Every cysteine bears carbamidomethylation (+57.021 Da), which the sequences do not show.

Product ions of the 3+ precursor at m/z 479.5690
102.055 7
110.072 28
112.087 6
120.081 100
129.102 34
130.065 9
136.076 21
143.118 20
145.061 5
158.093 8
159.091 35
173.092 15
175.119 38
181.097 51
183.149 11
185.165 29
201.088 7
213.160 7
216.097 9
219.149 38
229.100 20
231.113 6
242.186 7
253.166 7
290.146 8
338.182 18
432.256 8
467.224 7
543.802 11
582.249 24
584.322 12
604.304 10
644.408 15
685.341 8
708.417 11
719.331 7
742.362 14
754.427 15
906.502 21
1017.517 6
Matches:
1. IRWNDGLDEYR: 99%
Theoretical neutral mass: 1435.6844 Da
Backbone bonds with an ion: 6 of 10
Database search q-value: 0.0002
Source protein: Uncharacterized protein (RRG08_062073, A0AAE0ZI26)
Taxon: Elysia crispata
Observed mass: 1435.685 Da
Peaks accounted for:
mz,ion
175.119,y1
338.182,y2
467.224,y3
582.249,y4
685.341,b5
742.362,b6
158.093,y1-NH3
253.166,b2-NH3
102.055,imm(E)
112.087,imm(R-NH3)
136.076,imm(Y)
159.091,imm(W)

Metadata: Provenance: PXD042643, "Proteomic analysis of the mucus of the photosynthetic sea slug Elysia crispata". Species sampled: Elysia crispata. Sample conditions: material: mucus; time: adult. The proteins were cleaved with trypsin. Instrument: Q Exactive, HCD.